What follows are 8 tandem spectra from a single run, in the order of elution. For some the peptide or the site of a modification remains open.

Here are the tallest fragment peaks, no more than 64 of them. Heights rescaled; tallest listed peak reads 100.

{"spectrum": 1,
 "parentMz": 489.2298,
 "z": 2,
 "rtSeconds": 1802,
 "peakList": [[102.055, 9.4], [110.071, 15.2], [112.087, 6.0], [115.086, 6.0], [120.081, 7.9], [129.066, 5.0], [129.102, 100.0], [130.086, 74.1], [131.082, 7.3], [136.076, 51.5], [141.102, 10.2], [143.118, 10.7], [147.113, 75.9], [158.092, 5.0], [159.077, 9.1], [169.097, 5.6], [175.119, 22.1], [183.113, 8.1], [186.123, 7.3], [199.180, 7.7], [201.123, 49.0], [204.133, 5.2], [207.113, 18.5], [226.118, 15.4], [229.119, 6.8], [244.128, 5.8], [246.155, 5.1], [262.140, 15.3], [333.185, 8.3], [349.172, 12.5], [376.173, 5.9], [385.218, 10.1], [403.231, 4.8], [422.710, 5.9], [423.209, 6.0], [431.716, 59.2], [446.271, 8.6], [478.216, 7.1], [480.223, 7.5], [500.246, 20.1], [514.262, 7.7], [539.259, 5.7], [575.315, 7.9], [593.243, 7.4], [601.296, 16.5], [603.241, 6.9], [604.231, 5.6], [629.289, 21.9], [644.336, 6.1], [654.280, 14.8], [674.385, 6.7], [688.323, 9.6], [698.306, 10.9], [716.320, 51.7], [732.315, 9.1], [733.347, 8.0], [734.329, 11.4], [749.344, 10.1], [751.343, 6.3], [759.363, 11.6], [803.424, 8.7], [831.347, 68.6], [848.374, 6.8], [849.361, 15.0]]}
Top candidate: DIRDESDK
Chance of being right: 99%
Theoretical neutral mass: 976.4462 Da | Explained intensity: 65% | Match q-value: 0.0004 | Termini: one end was not made by the enzyme
Annotation:
immonium E 102.06
immonium R-NH3 112.09
y1-H2O 129.10
y1-NH3 130.09
y1 147.11
a2 201.12
b2 229.12
y2-H2O 244.13
y2 262.14
y3 349.17
b3 385.22
y7-H2O²⁺ 422.71
y7-NH3²⁺ 423.21
y7²⁺ 431.72
y4 478.22
p-H2O²⁺ 480.22
b4 500.25
internal IRDE 514.26
y5 593.24
a5 601.30
b5 629.29
a6 688.32
b6-H2O 698.31
b6 716.32
y6-NH3 732.32
y6 749.34
b7 831.35

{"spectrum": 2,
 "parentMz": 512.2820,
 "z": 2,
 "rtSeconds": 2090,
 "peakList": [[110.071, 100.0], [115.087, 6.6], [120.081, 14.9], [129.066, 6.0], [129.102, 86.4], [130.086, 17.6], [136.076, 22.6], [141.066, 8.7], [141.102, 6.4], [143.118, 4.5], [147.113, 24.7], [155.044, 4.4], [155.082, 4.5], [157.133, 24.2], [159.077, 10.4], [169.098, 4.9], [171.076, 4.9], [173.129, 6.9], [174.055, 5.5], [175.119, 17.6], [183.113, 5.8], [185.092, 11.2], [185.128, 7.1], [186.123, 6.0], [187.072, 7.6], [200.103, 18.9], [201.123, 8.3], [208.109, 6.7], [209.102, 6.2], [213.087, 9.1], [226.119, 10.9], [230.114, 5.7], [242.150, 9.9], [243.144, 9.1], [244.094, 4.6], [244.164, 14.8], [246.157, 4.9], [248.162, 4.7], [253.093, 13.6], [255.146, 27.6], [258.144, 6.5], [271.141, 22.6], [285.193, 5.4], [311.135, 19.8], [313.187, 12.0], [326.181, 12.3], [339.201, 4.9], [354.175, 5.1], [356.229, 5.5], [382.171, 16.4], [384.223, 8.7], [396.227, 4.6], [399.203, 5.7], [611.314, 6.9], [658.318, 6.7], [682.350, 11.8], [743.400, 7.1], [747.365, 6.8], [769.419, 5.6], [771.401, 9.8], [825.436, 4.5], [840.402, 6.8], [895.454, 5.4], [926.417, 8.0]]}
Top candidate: KNVADGIAHV
Chance of being right: 99%
Theoretical neutral mass: 1022.5509 Da | Explained intensity: 27% | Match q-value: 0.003 | Termini: one end was not made by the enzyme
Annotation:
immonium H 110.07
b2-NH3 226.12
internal GIA 242.15
b2 243.14
internal ADG 244.09
y2 255.15
y3 326.18
b4-NH3 396.23
y6 611.31
y7 682.35
b8 769.42
y9 895.45

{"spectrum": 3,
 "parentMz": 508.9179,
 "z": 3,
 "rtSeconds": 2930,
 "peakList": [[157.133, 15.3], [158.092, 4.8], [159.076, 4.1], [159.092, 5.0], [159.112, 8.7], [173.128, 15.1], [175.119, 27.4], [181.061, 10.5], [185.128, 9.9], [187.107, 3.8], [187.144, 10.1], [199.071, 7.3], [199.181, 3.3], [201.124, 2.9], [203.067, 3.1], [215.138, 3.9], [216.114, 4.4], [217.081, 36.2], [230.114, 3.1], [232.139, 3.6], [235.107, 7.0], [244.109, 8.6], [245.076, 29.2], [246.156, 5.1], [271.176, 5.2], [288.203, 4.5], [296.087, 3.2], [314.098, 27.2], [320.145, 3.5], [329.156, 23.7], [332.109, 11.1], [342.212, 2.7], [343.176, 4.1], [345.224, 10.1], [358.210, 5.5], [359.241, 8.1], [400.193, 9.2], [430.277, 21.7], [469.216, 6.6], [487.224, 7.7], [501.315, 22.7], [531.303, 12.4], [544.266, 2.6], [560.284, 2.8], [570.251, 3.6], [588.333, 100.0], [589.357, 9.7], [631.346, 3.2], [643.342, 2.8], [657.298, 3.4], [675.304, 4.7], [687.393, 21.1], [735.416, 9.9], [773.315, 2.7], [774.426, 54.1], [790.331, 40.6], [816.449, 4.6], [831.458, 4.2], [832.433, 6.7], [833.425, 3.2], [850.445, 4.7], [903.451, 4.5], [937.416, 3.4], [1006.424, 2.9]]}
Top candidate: RGN[Deamidated]ASTSDFSAAALR
Chance of being right: 90%
Theoretical neutral mass: 1523.7328 Da | Explained intensity: 31%
Annotation:
y1-NH3 158.09
y1 175.12
internal SAA 230.11
y2-NH3 271.18
y2 288.20
b3 329.16
y3-NH3 342.21
y3 359.24
b4 400.19
y4 430.28
b5-H2O 469.22
b5 487.22
y5 501.32
b7-H2O 657.30
b7 675.30
y7 735.42
b8 790.33
y8-H2O 832.43
y8 850.45
b10-H2O 1006.42

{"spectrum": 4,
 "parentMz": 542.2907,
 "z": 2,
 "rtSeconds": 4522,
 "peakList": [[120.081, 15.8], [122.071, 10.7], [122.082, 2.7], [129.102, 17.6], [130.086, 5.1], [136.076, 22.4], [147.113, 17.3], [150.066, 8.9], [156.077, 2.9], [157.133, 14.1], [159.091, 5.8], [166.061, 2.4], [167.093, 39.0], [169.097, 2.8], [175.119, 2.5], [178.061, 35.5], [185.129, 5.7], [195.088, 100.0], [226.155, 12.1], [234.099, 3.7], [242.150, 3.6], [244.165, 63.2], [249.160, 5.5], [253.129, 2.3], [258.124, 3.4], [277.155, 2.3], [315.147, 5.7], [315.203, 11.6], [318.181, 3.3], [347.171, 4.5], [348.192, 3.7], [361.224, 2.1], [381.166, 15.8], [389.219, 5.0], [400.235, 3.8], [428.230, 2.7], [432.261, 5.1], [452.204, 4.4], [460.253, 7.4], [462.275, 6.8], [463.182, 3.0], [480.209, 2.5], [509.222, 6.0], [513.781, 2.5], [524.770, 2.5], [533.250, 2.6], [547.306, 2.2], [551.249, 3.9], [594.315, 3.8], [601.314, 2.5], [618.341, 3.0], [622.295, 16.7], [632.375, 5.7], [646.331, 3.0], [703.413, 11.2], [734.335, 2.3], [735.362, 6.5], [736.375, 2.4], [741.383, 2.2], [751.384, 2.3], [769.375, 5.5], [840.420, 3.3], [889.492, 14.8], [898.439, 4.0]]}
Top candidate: GHWAGIFAPK
Chance of being right: 99%
Theoretical neutral mass: 1082.5661 Da | Explained intensity: 65% | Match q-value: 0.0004 | Termini: one end was not made by the enzyme
Annotation:
immonium F 120.08
y1-H2O 129.10
y1-NH3 130.09
y1 147.11
immonium W 159.09
a2 167.09
internal AP 169.10
b2 195.09
y2-H2O 226.16
internal AGI 242.15
y2 244.17
internal WA 258.12
internal WAG 315.15
y3 315.20
internal GIF 318.18
b3 381.17
internal AGIF 389.22
internal WAGI 428.23
b4 452.20
y4 462.28
b5 509.22
y9²⁺ 513.78
y6 632.38
y7 703.41
a7 741.38
b7 769.38
b8 840.42
y8 889.49

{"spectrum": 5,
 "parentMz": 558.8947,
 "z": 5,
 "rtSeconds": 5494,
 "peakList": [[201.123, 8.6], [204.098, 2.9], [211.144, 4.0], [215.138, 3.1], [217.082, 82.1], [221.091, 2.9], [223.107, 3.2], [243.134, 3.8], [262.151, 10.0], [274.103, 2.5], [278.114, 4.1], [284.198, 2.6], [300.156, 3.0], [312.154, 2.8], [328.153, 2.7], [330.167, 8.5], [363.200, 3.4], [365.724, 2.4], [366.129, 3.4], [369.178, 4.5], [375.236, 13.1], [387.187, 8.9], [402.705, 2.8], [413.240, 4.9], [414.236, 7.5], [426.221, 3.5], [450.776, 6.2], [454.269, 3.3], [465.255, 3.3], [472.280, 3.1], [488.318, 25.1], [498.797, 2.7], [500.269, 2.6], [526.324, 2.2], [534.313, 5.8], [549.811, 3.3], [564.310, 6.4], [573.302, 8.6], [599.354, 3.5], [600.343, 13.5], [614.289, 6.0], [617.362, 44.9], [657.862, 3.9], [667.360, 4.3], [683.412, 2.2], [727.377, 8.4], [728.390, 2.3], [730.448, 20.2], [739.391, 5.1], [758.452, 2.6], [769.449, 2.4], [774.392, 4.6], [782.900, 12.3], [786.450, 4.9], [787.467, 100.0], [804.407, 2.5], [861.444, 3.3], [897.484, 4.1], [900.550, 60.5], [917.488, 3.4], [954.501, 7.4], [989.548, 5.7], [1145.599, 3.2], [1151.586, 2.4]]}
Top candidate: PVGEHGQVLVEFVSANPTGPLHVGHGR
Chance of being right: 50%
Annotation:
b8²⁺ 402.71
y4 426.22
y9²⁺ 465.26
y15³⁺ 500.27
y11²⁺ 564.31
b11²⁺ 573.30
b8 804.41
b9 917.49
b11 1145.60

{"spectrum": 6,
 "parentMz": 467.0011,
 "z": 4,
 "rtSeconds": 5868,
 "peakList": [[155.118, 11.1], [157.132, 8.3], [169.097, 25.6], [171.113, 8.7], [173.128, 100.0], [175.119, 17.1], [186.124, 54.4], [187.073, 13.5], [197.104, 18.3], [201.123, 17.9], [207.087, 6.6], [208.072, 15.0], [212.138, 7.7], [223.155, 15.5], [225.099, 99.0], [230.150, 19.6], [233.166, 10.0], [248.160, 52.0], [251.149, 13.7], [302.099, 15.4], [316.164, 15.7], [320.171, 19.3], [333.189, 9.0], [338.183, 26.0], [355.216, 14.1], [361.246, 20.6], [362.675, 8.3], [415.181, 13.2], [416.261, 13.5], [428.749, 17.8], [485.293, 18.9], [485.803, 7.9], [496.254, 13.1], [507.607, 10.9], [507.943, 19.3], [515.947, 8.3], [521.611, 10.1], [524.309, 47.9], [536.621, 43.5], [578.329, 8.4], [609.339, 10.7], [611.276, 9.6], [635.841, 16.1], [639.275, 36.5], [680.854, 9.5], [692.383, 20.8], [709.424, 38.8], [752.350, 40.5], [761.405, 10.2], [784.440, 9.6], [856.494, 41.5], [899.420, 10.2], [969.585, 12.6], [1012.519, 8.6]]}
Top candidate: GSISHLDGELFK[Carbamidomethyl]YITK
Chance of being right: 90%
Theoretical neutral mass: 1863.9731 Da | Explained intensity: 44% | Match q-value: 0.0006
Annotation:
a3 230.15
y2 248.16
internal DGE 302.10
internal ISH-H2O 320.17
internal ISH 338.18
y5²⁺ 355.22
y3 361.25
internal LDGE 415.18
y6²⁺ 428.75
y7²⁺ 485.29
b10-H2O²⁺ 496.25
y12³⁺ 507.61
y12³⁺ 13C 507.94
y4 524.31
y13³⁺ 536.62
y9²⁺ 578.33
internal LFK[Carbamidomethyl]Y 609.34
y10²⁺ 635.84
y11²⁺ 692.38
y5 709.42
y6 856.49
y7 969.59

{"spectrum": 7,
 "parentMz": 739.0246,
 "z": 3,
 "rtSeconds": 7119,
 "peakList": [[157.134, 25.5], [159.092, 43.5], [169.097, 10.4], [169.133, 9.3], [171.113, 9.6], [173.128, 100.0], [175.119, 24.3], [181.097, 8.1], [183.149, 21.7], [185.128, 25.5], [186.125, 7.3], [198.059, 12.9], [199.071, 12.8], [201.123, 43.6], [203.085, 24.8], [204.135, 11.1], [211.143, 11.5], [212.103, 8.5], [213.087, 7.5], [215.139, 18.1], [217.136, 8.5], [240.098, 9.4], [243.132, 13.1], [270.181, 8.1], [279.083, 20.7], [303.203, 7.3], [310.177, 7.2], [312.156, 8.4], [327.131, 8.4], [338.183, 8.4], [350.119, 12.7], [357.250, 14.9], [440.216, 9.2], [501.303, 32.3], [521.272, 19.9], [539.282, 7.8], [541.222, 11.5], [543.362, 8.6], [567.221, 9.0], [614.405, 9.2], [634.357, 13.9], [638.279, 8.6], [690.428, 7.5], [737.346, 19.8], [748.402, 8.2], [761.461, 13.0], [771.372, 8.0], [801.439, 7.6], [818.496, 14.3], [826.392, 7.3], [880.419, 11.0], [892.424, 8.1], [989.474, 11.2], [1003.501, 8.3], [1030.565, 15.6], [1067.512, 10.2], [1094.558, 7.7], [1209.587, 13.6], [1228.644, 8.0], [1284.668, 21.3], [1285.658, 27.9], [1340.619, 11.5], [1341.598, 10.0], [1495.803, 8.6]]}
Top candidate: MM[Oxidation]AQGADPIGNT[Dehydrated]PDQFAALIR
Chance of being right: 25%
Also possible: M[Oxidation]MAQGADPIGNT[Dehydrated]PDQFAALIR, probability 15%
The fragments leave the site open.
Annotation (first sequence):
y1 175.12
b2 279.08
b3 350.12
y5 543.36
y6 690.43
y7 818.50
y9 1030.57
y12 1284.67

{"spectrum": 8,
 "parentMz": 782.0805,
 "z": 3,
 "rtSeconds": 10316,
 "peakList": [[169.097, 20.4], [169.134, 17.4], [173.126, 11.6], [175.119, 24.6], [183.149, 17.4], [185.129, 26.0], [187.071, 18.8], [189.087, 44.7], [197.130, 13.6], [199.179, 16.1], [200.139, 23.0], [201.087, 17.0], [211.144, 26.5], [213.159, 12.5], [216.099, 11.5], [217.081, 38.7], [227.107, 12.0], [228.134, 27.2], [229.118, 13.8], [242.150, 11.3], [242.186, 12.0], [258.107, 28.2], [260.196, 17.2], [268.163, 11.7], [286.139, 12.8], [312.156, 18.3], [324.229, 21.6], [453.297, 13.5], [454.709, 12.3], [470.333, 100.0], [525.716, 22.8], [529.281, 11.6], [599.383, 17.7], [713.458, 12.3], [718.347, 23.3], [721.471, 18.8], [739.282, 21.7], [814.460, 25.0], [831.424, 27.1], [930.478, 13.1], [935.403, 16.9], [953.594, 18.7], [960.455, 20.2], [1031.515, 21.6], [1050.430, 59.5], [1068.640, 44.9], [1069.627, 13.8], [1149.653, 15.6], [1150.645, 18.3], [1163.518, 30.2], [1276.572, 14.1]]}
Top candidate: SEGNTLDPVDLIDGIALEPLLK + a sodium ion in place of a proton (+21.982 Da) (site open)
Chance of being right: 40%
Annotation:
a2 189.09
b2 217.08
internal GIA 242.15
y2-H2O 242.19
y2 260.20
internal IDG 286.14
internal PVD 312.16
internal PLL 324.23
y4 470.33
y5 599.38
b7 739.28
b9 935.40
y9 953.59
b10 1050.43
y10 1068.64
b11 1163.52

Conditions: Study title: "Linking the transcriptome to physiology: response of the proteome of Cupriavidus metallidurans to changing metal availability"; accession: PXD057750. The sample was prepared from Cupriavidus metallidurans CH34. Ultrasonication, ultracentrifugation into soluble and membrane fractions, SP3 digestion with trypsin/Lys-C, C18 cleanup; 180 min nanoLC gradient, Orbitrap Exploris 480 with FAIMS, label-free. Experimental condition: medium: Tris-buffered mineral salt medium with sodium gluconate. Protein cleavage by trypsin. Setup: Orbitrap Exploris 480, HCD.